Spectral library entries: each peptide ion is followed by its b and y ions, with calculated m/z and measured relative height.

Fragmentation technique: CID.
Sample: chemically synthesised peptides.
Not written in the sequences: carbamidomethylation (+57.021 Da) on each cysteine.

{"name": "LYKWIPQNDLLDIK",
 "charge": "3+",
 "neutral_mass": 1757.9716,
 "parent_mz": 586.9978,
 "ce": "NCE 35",
 "msms": [[528.290, 100.0, "y9^2"], [741.919, 51.2, "y12^2"], [704.413, 43.5, "b5"], [750.398, 15.6, "b12^2"], [830.462, 14.5, "y7"], [823.451, 13.2, "y13^2"], [260.197, 9.6, "y2"], [465.266, 8.5, "b7^2"], [716.419, 6.1, "y6"], [601.392, 5.6, "y5"], [677.872, 4.2, "y11^2"], [488.308, 4.2, "y4"], [277.155, 3.5, "b2"], [1055.573, 3.0, "y9"], [522.287, 2.5, "b8^2"], [636.343, 2.5, "b10^2"], [806.940, 2.2, "b13^2"], [579.801, 1.9, "b9^2"], [929.524, 1.8, "b7"], [958.520, 1.8, "y8"], [375.224, 1.7, "y3"], [692.885, 1.4, "b11^2"], [415.735, 1.4, "y7^2"], [401.237, 1.4, "b6^2"], [405.250, 1.2, "b3"], [591.329, 1.0, "b4"], [352.710, 0.7, "b5^2"], [801.466, 0.5, "b6"], [479.764, 0.4, "y8^2"], [301.200, 0.3, "y5^2"], [1158.594, 0.3, "b9"], [1043.567, 0.2, "b8"], [1354.737, 0.1, "y11"], [188.116, 0.1, "y3^2"], [1482.832, 0.1, "y12"], [1271.678, 0.1, "b10"], [296.168, 0.1, "b4^2"]]}

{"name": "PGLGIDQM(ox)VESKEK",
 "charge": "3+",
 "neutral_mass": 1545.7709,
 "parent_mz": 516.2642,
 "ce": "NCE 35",
 "msms": [[725.366, 100.0, "y13^2"], [696.856, 58.5, "y12^2"], [640.314, 44.2, "y11^2"], [620.325, 31.1, "y5"], [438.271, 30.4, "b5"], [553.298, 29.7, "b6"], [719.393, 22.8, "y6"], [491.282, 21.0, "y4"], [555.261, 19.8, "y9^2"], [700.840, 18.8, "b13^2"], [681.357, 15.6, "b7"], [828.392, 11.0, "b8"], [276.155, 9.7, "y2"], [611.803, 9.3, "y10^2"], [268.166, 8.7, "b3"], [246.145, 8.3, "y4^2"], [433.718, 7.7, "y7^2"], [155.081, 7.3, "b2"], [325.187, 6.3, "b4"], [866.429, 5.7, "y7"], [360.200, 5.3, "y6^2"], [927.460, 3.4, "b9"], [404.250, 3.3, "y3"], [1056.503, 2.6, "b10"], [1143.535, 2.4, "b11"], [1109.514, 1.5, "y9"], [147.113, 1.2, "y1"], [994.487, 0.6, "y8"], [1271.630, 0.5, "b12"]]}

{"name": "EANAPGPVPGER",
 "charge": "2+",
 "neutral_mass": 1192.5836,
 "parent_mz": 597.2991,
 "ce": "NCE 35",
 "msms": [[808.431, 100.0, "y8"], [458.236, 44.1, "y4"], [386.167, 21.5, "b4"], [404.719, 20.0, "y8^2"], [736.362, 12.3, "b8"], [315.130, 8.2, "b3"], [711.378, 4.9, "y7"], [654.357, 4.8, "y6"], [879.468, 3.3, "y9"], [497.259, 2.9, "y10^2"], [440.238, 2.7, "y9^2"], [540.241, 1.9, "b6"], [1019.479, 1.4, "b11"], [993.511, 1.4, "y10"], [483.220, 1.3, "b5"], [532.778, 0.9, "y11^2"], [175.119, 0.9, "y1"], [201.087, 0.8, "b2"], [557.304, 0.8, "y5"], [361.183, 0.7, "y3"], [833.415, 0.6, "b9"], [1064.548, 0.5, "y11"], [327.682, 0.4, "y6^2"], [890.437, 0.3, "b10"], [304.162, 0.3, "y2"], [637.294, 0.3, "b7"], [356.193, 0.1, "y7^2"]]}

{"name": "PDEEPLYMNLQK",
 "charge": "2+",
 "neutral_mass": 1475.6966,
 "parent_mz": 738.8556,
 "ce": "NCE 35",
 "msms": [[1006.539, 100.0, "y8"], [471.172, 30.0, "b4"], [796.402, 14.4, "y6"], [633.339, 14.3, "y5"], [844.372, 9.9, "b7"], [1135.582, 9.8, "y9"], [1264.624, 9.0, "y10"], [681.309, 8.4, "b6"], [342.130, 7.6, "b3"], [502.298, 7.5, "y4"], [975.413, 4.6, "b8"], [909.486, 4.0, "y7"], [1379.651, 3.6, "y11"], [1330.598, 3.5, "b11"], [213.087, 3.2, "b2"], [1202.540, 3.2, "b10"], [568.225, 2.7, "b5"], [568.294, 2.7, "y9^2"], [503.773, 2.4, "y8^2"], [1089.456, 1.7, "b9"], [275.171, 1.6, "y2"], [388.255, 1.3, "y3"], [690.329, 0.4, "y11^2"], [455.247, 0.4, "y7^2"]]}

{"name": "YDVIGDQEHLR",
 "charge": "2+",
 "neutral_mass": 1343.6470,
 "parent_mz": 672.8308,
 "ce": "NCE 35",
 "msms": [[854.411, 100.0, "y7"], [533.786, 45.6, "y9^2"], [967.496, 32.2, "y8"], [378.166, 30.8, "b3"], [484.251, 20.8, "y8^2"], [682.363, 18.9, "y5"], [663.298, 16.0, "b6"], [279.098, 14.6, "b2"], [797.390, 14.5, "y6"], [425.262, 9.9, "y3"], [554.305, 7.6, "y4"], [1170.543, 7.0, "b10"], [591.299, 6.7, "y10^2"], [427.709, 6.0, "y7^2"], [288.203, 5.3, "y2"], [491.250, 5.0, "b4"], [1057.458, 4.7, "b9"], [1066.564, 4.5, "y9"], [920.400, 2.3, "b8"], [548.271, 2.1, "b5"], [791.357, 1.7, "b7"], [399.199, 1.6, "y6^2"], [1181.591, 0.6, "y10"], [529.233, 0.1, "b9^2"]]}

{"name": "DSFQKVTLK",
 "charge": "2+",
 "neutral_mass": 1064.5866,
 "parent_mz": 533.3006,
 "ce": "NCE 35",
 "msms": [[475.787, 100.0, "y8^2"], [432.271, 37.3, "y7^2"], [716.466, 22.4, "y6"], [588.408, 20.9, "y5"], [460.248, 16.3, "b8^2"], [460.313, 16.3, "y4"], [361.245, 15.4, "y3"], [919.488, 14.0, "b8"], [705.357, 11.1, "b6"], [806.404, 8.8, "b7"], [863.535, 8.3, "y7"], [260.197, 4.9, "y2"], [350.135, 4.7, "b3"], [478.193, 3.7, "b4"], [606.288, 2.7, "b5"], [358.737, 1.7, "y6^2"], [203.066, 1.6, "b2"], [403.706, 0.3, "b7^2"], [353.182, 0.2, "b6^2"], [950.567, 0.1, "y8"]]}

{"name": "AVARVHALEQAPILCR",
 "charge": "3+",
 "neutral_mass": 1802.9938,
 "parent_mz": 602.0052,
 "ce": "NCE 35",
 "msms": [[573.823, 100.0, "b11^2"], [658.370, 62.0, "y5"], [538.304, 44.5, "b10^2"], [474.275, 18.9, "b9^2"], [729.408, 15.8, "y6"], [353.211, 12.3, "b7^2"], [857.466, 10.4, "y7"], [634.378, 9.6, "b6"], [585.819, 9.6, "y10^2"], [705.415, 9.2, "b7"], [815.448, 8.9, "b15^2"], [817.451, 8.9, "y14^2"], [409.753, 8.2, "b8^2"], [329.689, 8.0, "y5^2"], [561.318, 6.2, "y4"], [448.234, 5.9, "y3"], [818.500, 5.2, "b8"], [947.542, 5.1, "b9"], [550.300, 5.0, "y9^2"], [986.509, 4.9, "y8"], [678.891, 4.9, "b13^2"], [654.348, 4.3, "y11^2"], [317.693, 4.1, "b6^2"], [497.319, 3.8, "b5"], [493.758, 3.6, "y8^2"], [781.933, 3.5, "y13^2"], [1146.638, 3.2, "b11"], [335.150, 2.9, "y2"], [622.349, 2.8, "b12^2"], [735.433, 2.7, "b14^2"], [1075.601, 2.6, "b10"], [365.207, 1.9, "y6^2"], [242.150, 1.8, "b3"], [429.237, 1.6, "y7^2"], [398.251, 1.5, "b4"], [175.119, 1.4, "y1"], [1099.593, 1.0, "y9"], [281.163, 0.6, "y4^2"], [249.163, 0.4, "b5^2"], [1170.630, 0.3, "y10"], [171.113, 0.2, "b2"]]}

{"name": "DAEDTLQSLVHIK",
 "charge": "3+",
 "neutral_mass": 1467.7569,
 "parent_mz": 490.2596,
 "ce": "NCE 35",
 "msms": [[187.071, 100.0, "b2"], [519.819, 44.5, "y9^2"], [696.440, 32.8, "y6"], [316.114, 26.5, "b3"], [677.372, 25.3, "y12^2"], [412.753, 24.1, "y7^2"], [496.324, 19.8, "y4"], [348.724, 16.2, "y6^2"], [609.408, 10.6, "y5"], [824.499, 10.4, "y7"], [397.256, 10.2, "y3"], [199.132, 9.9, "y3^2"], [532.189, 9.8, "b5"], [645.273, 9.5, "b6"], [431.141, 8.7, "b4"], [260.197, 6.2, "y2"], [605.291, 5.7, "b11^2"], [305.208, 3.2, "y5^2"], [773.331, 2.6, "b7"], [860.363, 2.2, "b8"], [147.113, 2.0, "y1"], [248.666, 1.8, "y4^2"], [937.583, 1.5, "y8"], [973.447, 0.5, "b9"], [1209.575, 0.4, "b11"], [1038.631, 0.2, "y9"], [1072.516, 0.2, "b10"], [1153.658, 0.1, "y10"]]}